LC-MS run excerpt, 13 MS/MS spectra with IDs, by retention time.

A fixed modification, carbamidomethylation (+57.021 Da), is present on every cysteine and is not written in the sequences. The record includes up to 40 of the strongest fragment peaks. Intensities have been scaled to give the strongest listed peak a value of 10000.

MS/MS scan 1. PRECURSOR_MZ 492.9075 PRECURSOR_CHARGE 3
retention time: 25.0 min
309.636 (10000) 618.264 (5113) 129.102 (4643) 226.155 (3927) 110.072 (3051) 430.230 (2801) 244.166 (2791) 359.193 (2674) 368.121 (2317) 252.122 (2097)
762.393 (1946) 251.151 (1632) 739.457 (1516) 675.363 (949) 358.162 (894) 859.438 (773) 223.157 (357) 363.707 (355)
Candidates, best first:
1) HLHDDPSTSKPKD	99%
Calculated monoisotopic mass: 1475.7005 Da
Intensity explained: 79%
Bonds covered: 6 of 12
Assignments: immonium H at 110.072; a(2)+ at 223.157; int KP at 226.155; b(2)+ at 251.151; b(4)++ at 252.122; b(5)++ at 309.636; b(6)++ at 358.162; y(3)+ at 359.193; int HDD at 368.121; y(8)++ at 430.230; b(5)+ at 618.264; y(6)+ at 675.363; y(7)+ at 762.393

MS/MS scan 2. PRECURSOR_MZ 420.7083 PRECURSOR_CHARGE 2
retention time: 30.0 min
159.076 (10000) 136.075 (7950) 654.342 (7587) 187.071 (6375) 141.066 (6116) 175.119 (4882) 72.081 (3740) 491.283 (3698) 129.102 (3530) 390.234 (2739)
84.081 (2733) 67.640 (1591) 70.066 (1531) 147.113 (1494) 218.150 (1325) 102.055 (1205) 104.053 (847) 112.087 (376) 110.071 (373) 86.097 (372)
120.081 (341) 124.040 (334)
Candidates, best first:
1) GEYTTAAK	99%
Calculated monoisotopic mass: 839.4025 Da
Intensity explained: 70%
Bonds covered: 5 of 7
Assignments: immonium K-NH3 at 84.081; immonium E at 102.055; y(1)-H2O+ at 129.102; immonium Y at 136.075; y(1)+ at 147.113; a(2)+ at 159.076; b(2)+ at 187.071; y(2)+ at 218.150; y(4)+ at 390.234; y(5)+ at 491.283; y(6)+ at 654.342

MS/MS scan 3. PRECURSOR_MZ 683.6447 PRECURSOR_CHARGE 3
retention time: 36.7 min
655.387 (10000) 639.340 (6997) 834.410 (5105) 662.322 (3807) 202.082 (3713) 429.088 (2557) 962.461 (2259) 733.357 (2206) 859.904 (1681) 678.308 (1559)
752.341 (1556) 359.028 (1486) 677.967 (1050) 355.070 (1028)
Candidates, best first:
1) SNESKCPFHQTAGGGTTNR	90%
Calculated monoisotopic mass: 2047.9130 Da
Intensity explained: 48%
Bonds covered: 7 of 18
Assignments: b(2)+ at 202.082; y(7)+ at 662.322; p-NH3+++ at 677.967; y(8)+ at 733.357; y(14)++ at 752.341; y(9)+ at 834.410; y(16)++ at 859.904; y(10)+ at 962.461

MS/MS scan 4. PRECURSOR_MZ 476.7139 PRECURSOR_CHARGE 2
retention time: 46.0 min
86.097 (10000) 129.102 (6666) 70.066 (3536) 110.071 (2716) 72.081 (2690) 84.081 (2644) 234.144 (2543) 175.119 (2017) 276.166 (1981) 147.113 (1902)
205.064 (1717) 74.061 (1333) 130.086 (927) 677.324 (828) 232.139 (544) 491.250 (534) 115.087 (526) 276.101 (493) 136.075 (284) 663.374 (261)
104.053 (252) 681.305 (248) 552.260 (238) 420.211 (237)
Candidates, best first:
1) M[Oxidation]GAWAADSK	99%
Calculated monoisotopic mass: 951.4120 Da
Intensity explained: 42%
Bonds covered: 6 of 8
Assignments: immonium K-NH3 at 84.081; immonium M at 104.053; y(1)-H2O+ at 129.102; y(1)-NH3+ at 130.086; y(1)+ at 147.113; b(2)+ at 205.064; y(2)+ at 234.144; b(3)+ at 276.101; y(4)+ at 420.211; y(5)+ at 491.250; y(6)+ at 677.324

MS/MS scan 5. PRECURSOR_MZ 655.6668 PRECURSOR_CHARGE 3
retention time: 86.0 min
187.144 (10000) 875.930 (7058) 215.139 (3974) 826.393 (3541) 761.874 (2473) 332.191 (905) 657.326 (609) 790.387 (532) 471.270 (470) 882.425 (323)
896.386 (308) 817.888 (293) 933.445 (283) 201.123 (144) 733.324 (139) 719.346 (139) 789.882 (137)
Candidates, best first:
1) TLVEGQRVEYACVQGQK	90%
Calculated monoisotopic mass: 1963.9786 Da
Intensity explained: 92%
Bonds covered: 6 of 16
Assignments: a(2)+ at 187.144; b(2)+ at 215.139; y(3)+ at 332.191; y(6)+ at 719.346; y(13)++ at 761.874; y(7)+ at 790.387; y(14)-NH3++ at 817.888; y(14)++ at 826.393; y(15)++ at 875.930

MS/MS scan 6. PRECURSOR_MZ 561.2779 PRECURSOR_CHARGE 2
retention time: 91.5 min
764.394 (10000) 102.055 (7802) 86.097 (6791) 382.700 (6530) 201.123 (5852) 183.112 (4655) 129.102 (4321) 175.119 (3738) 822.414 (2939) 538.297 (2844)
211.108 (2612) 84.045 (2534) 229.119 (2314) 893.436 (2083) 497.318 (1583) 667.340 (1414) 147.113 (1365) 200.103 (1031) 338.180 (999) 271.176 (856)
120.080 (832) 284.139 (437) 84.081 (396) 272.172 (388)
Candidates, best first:
1) EVEPESLYR	99%
Calculated monoisotopic mass: 1120.5401 Da
Intensity explained: 75%
Bonds covered: 6 of 8
Assignments: immonium E-H2O at 84.045; immonium L/I at 86.097; a(1)+ at 102.055; y(1)+ at 175.119; a(2)+ at 201.123; b(2)-H2O+ at 211.108; b(2)+ at 229.119; y(2)+ at 338.180; y(6)++ at 382.700; y(4)+ at 538.297; y(5)+ at 667.340; y(6)+ at 764.394; y(7)+ at 893.436

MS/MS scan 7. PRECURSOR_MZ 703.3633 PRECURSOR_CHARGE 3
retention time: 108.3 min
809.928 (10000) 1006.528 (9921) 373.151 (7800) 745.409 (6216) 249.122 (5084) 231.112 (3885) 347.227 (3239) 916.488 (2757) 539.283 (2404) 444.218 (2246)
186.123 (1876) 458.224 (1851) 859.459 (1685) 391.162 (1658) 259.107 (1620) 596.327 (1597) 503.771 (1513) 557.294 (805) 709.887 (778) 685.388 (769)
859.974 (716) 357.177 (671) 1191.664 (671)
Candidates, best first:
1) EFNVEANIGKPQVSYREK	90%
Calculated monoisotopic mass: 2107.0698 Da
Intensity explained: 76%
Bonds covered: 7 of 17
Assignments: int GK at 186.123; a(2)+ at 249.122; b(2)-H2O+ at 259.107; b(3)-H2O+ at 373.151; b(3)+ at 391.162; y(8)++ at 503.771; y(10)++ at 596.327; y(12)++ at 709.887; y(13)++ at 745.409; y(14)++ at 809.928; y(15)++ at 859.459; y(16)++ at 916.488; y(8)+ at 1006.528; y(10)+ at 1191.664

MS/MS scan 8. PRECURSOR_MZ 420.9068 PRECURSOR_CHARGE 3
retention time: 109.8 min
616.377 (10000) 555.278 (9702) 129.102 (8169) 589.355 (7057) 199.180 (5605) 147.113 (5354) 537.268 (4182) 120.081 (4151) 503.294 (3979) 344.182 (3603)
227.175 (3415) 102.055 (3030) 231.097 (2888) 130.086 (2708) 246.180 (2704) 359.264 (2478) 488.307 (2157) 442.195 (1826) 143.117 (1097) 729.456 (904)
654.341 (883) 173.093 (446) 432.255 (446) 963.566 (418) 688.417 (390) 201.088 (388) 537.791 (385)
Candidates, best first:
1) ESDKLVTELVK	99%
Calculated monoisotopic mass: 1259.6973 Da
Intensity explained: 60%
Bonds covered: 6 of 10
Assignments: a(1)+ at 102.055; y(1)-H2O+ at 129.102; y(1)-NH3+ at 130.086; y(1)+ at 147.113; int TE at 231.097; y(2)+ at 246.180; int TEL at 344.182; y(3)+ at 359.264; b(4)-H2O+ at 442.195; y(4)+ at 488.307; b(5)-H2O+ at 555.278; y(5)+ at 589.355; b(6)-H2O+ at 654.341; y(6)+ at 688.417

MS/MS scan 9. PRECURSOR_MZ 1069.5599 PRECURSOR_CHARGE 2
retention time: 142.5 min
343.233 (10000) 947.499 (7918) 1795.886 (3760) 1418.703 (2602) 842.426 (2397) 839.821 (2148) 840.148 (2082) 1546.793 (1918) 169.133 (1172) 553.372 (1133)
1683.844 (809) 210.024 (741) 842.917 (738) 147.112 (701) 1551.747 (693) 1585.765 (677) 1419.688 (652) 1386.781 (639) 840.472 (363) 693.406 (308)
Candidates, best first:
1) LMPLHKDLFCESNPIPVK	90%
Calculated monoisotopic mass: 2137.1064 Da
Intensity explained: 77%
Bonds covered: 7 of 17
Assignments: y(1)+ at 147.112; y(3)+ at 343.233; y(5)+ at 553.372; y(14)++ at 842.426; y(16)++ at 947.499; y(12)+ at 1418.703; y(13)+ at 1546.793; b(13)+ at 1585.765; y(14)+ at 1683.844; b(15)+ at 1795.886

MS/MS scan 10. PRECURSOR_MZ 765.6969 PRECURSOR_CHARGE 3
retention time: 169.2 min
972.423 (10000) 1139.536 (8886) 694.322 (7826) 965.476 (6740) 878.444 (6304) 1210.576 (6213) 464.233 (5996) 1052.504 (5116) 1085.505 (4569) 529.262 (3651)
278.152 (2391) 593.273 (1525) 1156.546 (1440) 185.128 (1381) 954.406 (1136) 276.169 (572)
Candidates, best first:
1) FKTYGCGSAIASSSLATEWMK	99%
Calculated monoisotopic mass: 2294.0711 Da
Intensity explained: 95%
Bonds covered: 11 of 20
Assignments: int AI at 185.128; b(2)+ at 276.169; y(2)+ at 278.152; y(3)+ at 464.233; y(4)+ at 593.273; y(5)+ at 694.322; y(7)+ at 878.444; b(9)-H2O+ at 954.406; y(8)+ at 965.476; b(9)+ at 972.423; y(9)+ at 1052.504; b(10)+ at 1085.505; y(10)+ at 1139.536; b(11)+ at 1156.546; y(11)+ at 1210.576

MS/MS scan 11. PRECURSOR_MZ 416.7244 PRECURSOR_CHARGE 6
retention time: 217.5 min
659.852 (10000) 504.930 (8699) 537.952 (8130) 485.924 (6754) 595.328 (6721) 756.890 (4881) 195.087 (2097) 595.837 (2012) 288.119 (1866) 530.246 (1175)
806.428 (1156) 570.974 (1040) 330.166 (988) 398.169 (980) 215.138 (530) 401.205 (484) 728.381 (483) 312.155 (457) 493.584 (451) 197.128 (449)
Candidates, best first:
1) LTDAEIAAVVGHEIAHALREHSR	90%
Calculated monoisotopic mass: 2494.3041 Da
Intensity explained: 94%
Bonds covered: 10 of 22
Assignments: int GH at 195.087; b(2)-H2O+ at 197.128; b(2)+ at 215.138; int TDA at 288.119; b(3)-H2O+ at 312.155; b(3)+ at 330.166; b(4)+ at 401.205; y(12)+++ at 485.924; y(13)+++ at 504.930; b(5)+ at 530.246; y(14)+++ at 537.952; y(15)+++ at 570.974; y(10)++ at 595.328; y(11)++ at 659.852; y(12)++ at 728.381; y(13)++ at 756.890; y(14)++ at 806.428

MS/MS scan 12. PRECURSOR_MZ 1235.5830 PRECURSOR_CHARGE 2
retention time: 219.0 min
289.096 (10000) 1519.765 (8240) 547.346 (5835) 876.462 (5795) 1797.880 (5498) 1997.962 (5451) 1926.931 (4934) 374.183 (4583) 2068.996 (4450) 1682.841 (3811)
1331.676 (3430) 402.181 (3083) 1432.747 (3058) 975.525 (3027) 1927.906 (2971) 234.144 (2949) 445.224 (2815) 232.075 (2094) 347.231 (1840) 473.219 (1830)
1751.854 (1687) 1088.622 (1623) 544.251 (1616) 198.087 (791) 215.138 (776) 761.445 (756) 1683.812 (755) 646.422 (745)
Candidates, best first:
1) ACGIAAEDYSTDQLVDDVSLLSK	99%
Calculated monoisotopic mass: 2469.1581 Da
Intensity explained: 89%
Bonds covered: 17 of 22
Assignments: b(2)+ at 232.075; y(2)+ at 234.144; b(3)+ at 289.096; y(3)+ at 347.231; a(4)+ at 374.183; b(4)+ at 402.181; a(5)+ at 445.224; b(5)+ at 473.219; b(6)+ at 544.251; y(5)+ at 547.346; y(6)+ at 646.422; y(7)+ at 761.445; y(8)+ at 876.462; y(9)+ at 975.525; y(10)+ at 1088.622; y(13)+ at 1432.747; y(14)+ at 1519.765; y(15)+ at 1682.841; y(16)+ at 1797.880; y(17)+ at 1926.931; y(18)+ at 1997.962; y(19)+ at 2068.996

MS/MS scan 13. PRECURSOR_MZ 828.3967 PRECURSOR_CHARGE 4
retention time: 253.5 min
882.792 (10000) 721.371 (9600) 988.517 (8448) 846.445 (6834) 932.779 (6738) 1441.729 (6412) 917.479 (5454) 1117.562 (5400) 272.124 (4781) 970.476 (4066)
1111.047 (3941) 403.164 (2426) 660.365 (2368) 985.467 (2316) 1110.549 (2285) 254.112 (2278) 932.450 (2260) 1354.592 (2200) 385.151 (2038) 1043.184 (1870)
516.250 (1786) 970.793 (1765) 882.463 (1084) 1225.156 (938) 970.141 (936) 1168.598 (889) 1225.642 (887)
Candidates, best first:
1) SPSMIFDDVVHLSDYYPNLEAAWELKDR	90%
Calculated monoisotopic mass: 3309.5652 Da
Intensity explained: 70%
Bonds covered: 10 of 27
Assignments: b(3)-H2O+ at 254.112; b(3)+ at 272.124; b(4)-H2O+ at 385.151; b(4)+ at 403.164; b(5)+ at 516.250; y(5)+ at 660.365; y(12)++ at 721.371; y(6)+ at 846.445; y(7)+ at 917.479; y(23)+++ at 932.450; y(23)+++ M+1 at 932.779; y(24)+++ at 970.141; y(16)++ at 985.467; y(8)+ at 988.517; y(9)+ at 1117.562; y(12)+ at 1441.729

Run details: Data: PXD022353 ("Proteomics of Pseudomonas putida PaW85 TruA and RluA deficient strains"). Source organism: Pseudomonas putida KT2440. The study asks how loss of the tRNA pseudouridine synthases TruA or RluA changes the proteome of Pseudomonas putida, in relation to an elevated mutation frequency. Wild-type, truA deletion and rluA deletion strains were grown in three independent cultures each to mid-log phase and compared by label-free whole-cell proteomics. Conditions of this sample: strain: PaW85 (KT2440 isogenic); material: whole cells; genotype: rluA deletion; medium: M9 glucose + casamino acids; time: mid-log phase. Peptides were produced with trypsin as the protease. Analysis was carried out on LTQ Orbitrap XL.